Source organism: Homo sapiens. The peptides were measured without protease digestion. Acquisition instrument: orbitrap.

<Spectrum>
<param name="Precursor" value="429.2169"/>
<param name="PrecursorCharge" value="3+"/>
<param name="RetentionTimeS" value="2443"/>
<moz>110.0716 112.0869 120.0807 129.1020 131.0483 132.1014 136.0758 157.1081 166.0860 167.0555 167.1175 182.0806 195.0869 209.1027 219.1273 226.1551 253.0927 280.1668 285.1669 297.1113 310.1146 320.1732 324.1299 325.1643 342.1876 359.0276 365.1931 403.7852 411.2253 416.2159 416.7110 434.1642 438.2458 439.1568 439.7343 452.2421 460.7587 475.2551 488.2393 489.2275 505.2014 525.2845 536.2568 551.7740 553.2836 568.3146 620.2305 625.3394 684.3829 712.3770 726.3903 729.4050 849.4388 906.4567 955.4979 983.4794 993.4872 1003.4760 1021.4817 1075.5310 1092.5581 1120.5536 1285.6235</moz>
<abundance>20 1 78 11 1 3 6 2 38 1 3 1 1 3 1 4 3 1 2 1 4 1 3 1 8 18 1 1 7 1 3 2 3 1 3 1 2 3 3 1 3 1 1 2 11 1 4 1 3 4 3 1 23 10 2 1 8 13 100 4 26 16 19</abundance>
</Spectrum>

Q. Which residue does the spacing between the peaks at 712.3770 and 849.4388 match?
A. The residue mass of histidine (H) is 137.0589, which matches the gap of 137.0618.

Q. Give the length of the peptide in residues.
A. Number of residues: 10.

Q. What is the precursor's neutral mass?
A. With 1.00728 as the proton mass, (m/z − 1.00728) × 3 = 1284.629 Da.

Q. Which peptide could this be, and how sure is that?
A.
  RYKTYHGDVF | 99%

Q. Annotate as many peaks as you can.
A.
166.0860 y(1)+
320.1732 b(2)+
712.3770 b(5)+
849.4388 b(6)+
906.4567 b(7)+
1021.4817 b(8)+
1120.5536 b(9)+
416.2159 b(6)-H2O++
416.7110 b(6)-NH3++
1003.4760 b(8)-H2O+
551.7740 b(9)-H2O++
684.3829 a(5)+
993.4872 a(8)+
1092.5581 a(9)+
1285.6235 precursor+
195.0869 int(HG)
310.1146 int(HGD)
110.0716 immonium H
112.0869 immonium R-NH3
120.0807 immonium F
136.0758 immonium Y

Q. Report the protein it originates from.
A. Tyrosine-protein phosphatase non-receptor type 13 (PTPN13, Q12923), residues 403 to 412.

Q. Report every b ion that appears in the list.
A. b2, b5, b6, b7, b8 and b9.

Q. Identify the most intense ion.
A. Peak m/z 1021.4817 -> b(8)+: the first 8 residues (RYKTYHGD), charge 1+.